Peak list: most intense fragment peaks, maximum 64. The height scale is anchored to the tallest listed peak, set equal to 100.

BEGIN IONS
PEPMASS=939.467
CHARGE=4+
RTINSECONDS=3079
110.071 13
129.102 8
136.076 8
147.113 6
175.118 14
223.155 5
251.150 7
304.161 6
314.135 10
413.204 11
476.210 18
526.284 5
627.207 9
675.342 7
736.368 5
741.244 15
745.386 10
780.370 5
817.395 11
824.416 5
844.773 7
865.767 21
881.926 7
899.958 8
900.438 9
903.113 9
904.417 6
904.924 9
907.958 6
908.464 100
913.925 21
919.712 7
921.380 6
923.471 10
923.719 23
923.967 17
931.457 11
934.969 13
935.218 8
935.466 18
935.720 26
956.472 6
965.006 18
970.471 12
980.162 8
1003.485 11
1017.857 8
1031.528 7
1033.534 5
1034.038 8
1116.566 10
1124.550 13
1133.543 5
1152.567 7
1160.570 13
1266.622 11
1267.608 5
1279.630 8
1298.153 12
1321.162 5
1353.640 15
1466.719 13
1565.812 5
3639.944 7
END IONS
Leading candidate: ESETEKITLEPGDM(ox)IHIPAGTPLYIVNRDENEK
P(correct): 0.90
Molecular formula: C162H260N42O58S | Calculated mass: 3753.8407 Da | Cleavages seen: 14 of 32 | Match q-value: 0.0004 | Neutral mass: 3753.839 Da | Order taken from the database: E1-K6, T8-L9, P11-I15, P18-A19, G20-T21, P22-L23, N27-E32
Peak identities: {"908.464": "y16++", "935.720": "precursor-NH3++++ 13C2", "923.719": "precursor-CH4SO++++ 13C", "913.925": "b16++", "865.767": "y23+++", "935.466": "precursor-NH3++++ 13C", "965.006": "y17++", "923.967": "precursor-CH4SO++++ 13C2", "1124.550": "b21-H2O++", "934.969": "precursor-H2O++++", "1160.570": "b10", "110.071": "imm(H)", "1298.153": "y23++", "970.471": "b17++", "1003.485": "y8", "817.395": "b7", "923.471": "precursor-CH4SO++++", "745.386": "y12++", "1116.566": "y9", "904.924": "b16-H2O++", "900.438": "b8-H2O", "129.102": "y1-H2O", "899.958": "y16-NH3++", "136.076": "imm(Y)", "935.218": "precursor-NH3++++", "1279.630": "y10", "980.162": "y26+++", "1034.038": "y18++ 13C", "1017.857": "y27+++", "251.150": "int(IH)", "1031.528": "b9", "147.113": "y1", "904.417": "y7", "1133.543": "b21++", "824.416": "y14++", "1033.534": "y18++", "223.155": "int(IH-CO)"}

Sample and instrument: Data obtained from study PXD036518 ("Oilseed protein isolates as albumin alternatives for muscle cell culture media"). Recorded for this sample: organism: Glycine max; material: soybean protein isolate; extract: alkaline extraction, acid precipitation, soluble at pH 7.2, ultrafiltration 3 kDa. Protease for the digest: trypsin. Instrument used: Orbitrap Exploris 480. Fragmentation used: HCD.